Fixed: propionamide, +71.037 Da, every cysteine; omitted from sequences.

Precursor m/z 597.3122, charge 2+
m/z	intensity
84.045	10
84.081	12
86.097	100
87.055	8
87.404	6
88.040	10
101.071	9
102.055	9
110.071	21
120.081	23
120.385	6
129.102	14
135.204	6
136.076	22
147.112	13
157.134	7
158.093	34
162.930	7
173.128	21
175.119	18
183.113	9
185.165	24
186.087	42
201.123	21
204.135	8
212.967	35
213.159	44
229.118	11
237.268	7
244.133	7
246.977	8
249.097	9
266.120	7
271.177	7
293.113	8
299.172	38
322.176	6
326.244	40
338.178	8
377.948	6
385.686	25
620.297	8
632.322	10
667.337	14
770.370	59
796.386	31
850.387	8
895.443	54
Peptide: NAIVESIEYR [99%]
Modifications: none | Formula: C52H84N14O18 | Error: +0.9 ppm | Matched intensity: 59% | Backbone bonds with an ion: 6 of 9 | From protein: Cytosolic phospholipase A2 (PLA2G4A, A4IFJ5) | Position in protein: 710-719 | Stretches of unproven order: N1-A2, S6-E8
Peak annotations:
86.10 Imm-L/I
895.44 y7
213.16 internal IV
186.09 b2
299.17 b3
158.09 a2
796.39 y6
185.17 internal IV-CO
136.08 Imm-Y
201.12 internal SI
173.13 internal SI-CO
175.12 y1
667.34 y5
229.12 internal VE
84.05 Imm-E-H2O
183.11 internal SI-H2O
102.06 Imm-E
293.11 internal EY
338.18 y2
87.06 a1
271.18 a3

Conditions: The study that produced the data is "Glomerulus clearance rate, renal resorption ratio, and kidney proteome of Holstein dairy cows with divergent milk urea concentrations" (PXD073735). Sample: Bos taurus. Sample conditions: strain: German Holstein; material: kidney cortex and medulla; medium: total mixed ration, 15% crude protein. The protease here was trypsin. Acquisition was done on Q Exactive HF.